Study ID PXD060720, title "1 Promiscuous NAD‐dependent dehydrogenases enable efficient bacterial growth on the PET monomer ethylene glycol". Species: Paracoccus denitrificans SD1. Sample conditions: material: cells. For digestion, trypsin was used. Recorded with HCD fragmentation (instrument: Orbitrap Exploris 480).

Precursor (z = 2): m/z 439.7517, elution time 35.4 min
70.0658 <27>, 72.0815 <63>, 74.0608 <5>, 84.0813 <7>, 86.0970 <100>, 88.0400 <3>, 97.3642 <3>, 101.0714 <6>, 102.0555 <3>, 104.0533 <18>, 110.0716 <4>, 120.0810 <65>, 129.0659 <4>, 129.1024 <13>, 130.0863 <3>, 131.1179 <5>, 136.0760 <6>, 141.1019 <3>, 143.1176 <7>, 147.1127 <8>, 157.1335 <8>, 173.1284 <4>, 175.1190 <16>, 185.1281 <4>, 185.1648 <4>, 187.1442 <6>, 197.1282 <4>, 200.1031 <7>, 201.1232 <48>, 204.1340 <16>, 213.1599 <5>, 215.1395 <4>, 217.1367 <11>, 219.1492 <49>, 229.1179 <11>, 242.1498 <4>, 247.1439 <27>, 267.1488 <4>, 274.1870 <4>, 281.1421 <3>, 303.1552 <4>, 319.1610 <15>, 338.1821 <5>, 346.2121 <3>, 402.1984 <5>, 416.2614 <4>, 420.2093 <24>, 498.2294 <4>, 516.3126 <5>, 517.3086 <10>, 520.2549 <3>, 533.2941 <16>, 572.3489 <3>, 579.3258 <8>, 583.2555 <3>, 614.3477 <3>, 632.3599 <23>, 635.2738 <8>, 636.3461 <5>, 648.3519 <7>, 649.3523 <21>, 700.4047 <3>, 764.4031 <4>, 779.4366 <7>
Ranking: {"VFVITDGK": "99%"}
PTMs: none
Elemental formula: C41H67N9O12
Calculated monoisotopic mass: 877.4909 Da
Matched intensity: 61%
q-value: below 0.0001
Organism: Paracoccus denitrificans
Order not shown by the fragments: none
What each peak is:
m/z 147.1127: y_1
m/z 204.1340: y_2
m/z 319.1610: y_3
m/z 420.2093: y_4
m/z 533.2941: y_5
m/z 267.1488: y_5²⁺
m/z 632.3599: y_6
m/z 779.4366: y_7
m/z 247.1439: b_2
m/z 346.2121: b_3
m/z 129.1024: y_1-H2O
m/z 130.0863: y_1-NH3
m/z 402.1984: y_4-H2O
m/z 614.3477: y_6-H2O
m/z 219.1492: a_2
m/z 185.1648: internal-VI-CO
m/z 187.1442: internal-IT-CO
m/z 197.1282: internal-IT-H2O
m/z 213.1599: internal-VI
m/z 215.1395: internal-IT
m/z 72.0815: immonium V
m/z 74.0608: immonium T
m/z 84.0813: immonium K-NH3
m/z 86.0970: immonium L/I
m/z 88.0400: immonium D
m/z 120.0810: immonium F